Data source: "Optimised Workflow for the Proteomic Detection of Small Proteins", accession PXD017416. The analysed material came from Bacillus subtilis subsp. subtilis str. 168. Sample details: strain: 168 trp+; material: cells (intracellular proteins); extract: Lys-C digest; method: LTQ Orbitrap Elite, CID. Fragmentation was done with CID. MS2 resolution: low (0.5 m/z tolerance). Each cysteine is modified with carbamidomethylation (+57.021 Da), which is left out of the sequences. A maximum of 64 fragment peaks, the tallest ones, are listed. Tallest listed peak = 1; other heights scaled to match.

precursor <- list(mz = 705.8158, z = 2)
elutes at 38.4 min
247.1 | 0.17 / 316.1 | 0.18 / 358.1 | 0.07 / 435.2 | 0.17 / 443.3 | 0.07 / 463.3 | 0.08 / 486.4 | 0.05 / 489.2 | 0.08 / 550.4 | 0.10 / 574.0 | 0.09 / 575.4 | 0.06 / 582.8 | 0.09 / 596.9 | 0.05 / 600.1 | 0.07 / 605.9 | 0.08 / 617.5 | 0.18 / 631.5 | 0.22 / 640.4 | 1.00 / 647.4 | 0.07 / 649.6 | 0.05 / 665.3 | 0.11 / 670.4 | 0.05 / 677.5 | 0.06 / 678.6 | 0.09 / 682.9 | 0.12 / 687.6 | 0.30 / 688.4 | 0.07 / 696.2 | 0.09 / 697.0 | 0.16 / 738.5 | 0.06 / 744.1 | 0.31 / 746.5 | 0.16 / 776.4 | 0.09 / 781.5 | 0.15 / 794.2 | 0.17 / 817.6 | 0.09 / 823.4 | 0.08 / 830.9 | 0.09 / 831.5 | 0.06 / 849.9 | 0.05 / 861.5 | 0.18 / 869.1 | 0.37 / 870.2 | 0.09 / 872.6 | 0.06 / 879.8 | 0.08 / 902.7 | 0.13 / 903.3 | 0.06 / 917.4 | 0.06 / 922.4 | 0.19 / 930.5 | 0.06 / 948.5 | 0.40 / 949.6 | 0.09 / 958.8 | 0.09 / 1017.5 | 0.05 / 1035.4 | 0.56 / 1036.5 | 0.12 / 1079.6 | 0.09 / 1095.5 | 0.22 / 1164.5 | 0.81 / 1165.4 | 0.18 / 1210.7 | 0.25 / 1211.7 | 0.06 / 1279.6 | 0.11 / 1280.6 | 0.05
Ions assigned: 247.1 -> y2; 489.2 -> y4; 617.5 -> y5; 746.5 -> y6; 861.5 -> y7; 948.5 -> y8; 1095.5 -> y9; 1210.7 -> y10; 605.9 -> y10++; 670.4 -> y11++; 316.1 -> b3; 463.3 -> b4; 550.4 -> b5; 665.3 -> b6; 794.2 -> b7; 922.4 -> b8; 1035.4 -> b9; 1164.5 -> b10; 582.8 -> b10++; 1279.6 -> b11; 640.4 -> b11++; 358.1 -> y3-H2O; 930.5 -> y8-H2O; 596.9 -> y10-H2O++; 647.4 -> b6-H2O; 776.4 -> b7-H2O; 1017.5 -> b9-H2O; 435.2 -> a4; 697.0 -> precursor-H2O++; 949.6 -> y8 iso1; 1036.5 -> b9 iso1; 1165.4 -> b10 iso1; 1211.7 -> y10 iso1; 1280.6 -> b11 iso1
Sequence: AEDFSDEKIEDL (0.99)
Mods: none; Formula: C60H91N13O26; Error: -2.0 ppm; Intensity explained: 66%; Bond coverage: 11 of 11; Source protein: UPF0435 protein YfkK (yfkK, O35019); Species: Bacillus subtilis; Measured neutral mass: 1409.617 Da; Specificity: one end was not made by the enzyme; Stretches of unproven order: none